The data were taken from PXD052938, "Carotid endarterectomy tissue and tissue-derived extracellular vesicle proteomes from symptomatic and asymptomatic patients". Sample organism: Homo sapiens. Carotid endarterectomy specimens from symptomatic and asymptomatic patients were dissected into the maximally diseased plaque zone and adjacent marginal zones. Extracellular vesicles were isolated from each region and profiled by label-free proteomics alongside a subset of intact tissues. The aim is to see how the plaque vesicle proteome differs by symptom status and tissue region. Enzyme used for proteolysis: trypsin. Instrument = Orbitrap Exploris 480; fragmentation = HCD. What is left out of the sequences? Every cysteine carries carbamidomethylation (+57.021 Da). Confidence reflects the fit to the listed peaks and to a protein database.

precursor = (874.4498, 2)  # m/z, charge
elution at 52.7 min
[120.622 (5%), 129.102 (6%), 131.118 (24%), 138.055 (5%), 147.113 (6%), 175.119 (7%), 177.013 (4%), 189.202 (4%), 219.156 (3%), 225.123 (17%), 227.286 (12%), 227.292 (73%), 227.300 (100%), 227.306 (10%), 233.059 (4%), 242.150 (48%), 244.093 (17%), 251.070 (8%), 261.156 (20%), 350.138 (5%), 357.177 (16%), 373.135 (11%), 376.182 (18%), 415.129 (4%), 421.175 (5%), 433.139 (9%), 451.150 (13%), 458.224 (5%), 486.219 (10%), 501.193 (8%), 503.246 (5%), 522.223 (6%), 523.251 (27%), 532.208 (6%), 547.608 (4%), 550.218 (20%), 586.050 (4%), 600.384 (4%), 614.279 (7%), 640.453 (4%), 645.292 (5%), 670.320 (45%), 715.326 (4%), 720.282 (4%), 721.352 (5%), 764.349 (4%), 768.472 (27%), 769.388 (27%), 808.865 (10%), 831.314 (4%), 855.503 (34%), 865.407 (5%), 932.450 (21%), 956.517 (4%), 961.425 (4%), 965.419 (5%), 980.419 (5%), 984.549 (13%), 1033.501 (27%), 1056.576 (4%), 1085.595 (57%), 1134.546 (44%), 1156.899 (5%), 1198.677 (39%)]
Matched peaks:
y1+	175.12
SM(diox)V internal	350.14
ASM(diox)V internal	421.18
b4-H2O+	433.14
b4+	451.15
a5+	522.22
b5-H2O+	532.21
b5+	550.22
y5+	600.38
b6-H2O+	645.29
b7+	764.35
y7+	768.47
y8+	855.50
b9+	980.42
y9+	984.55
y10+	1085.60
y11+	1198.68
Sequences that fit: {"EASM(diox)VITESPAALQLR": "fairly high"}
Modifications: dioxidation on M4; Molecular formula: C73H126N20O27S; Calculated mass: 1746.8822 Da; Share of listed intensity explained: 27%; Cleavages seen: 8 of 15; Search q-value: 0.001; Protein: Stomatin (STOM, P27105); Location: 236-251; Protein's organism: Homo sapiens; Measured neutral mass: 1746.885 Da; Stretches of unproven order: E1-M4, P10-A11, A12-L15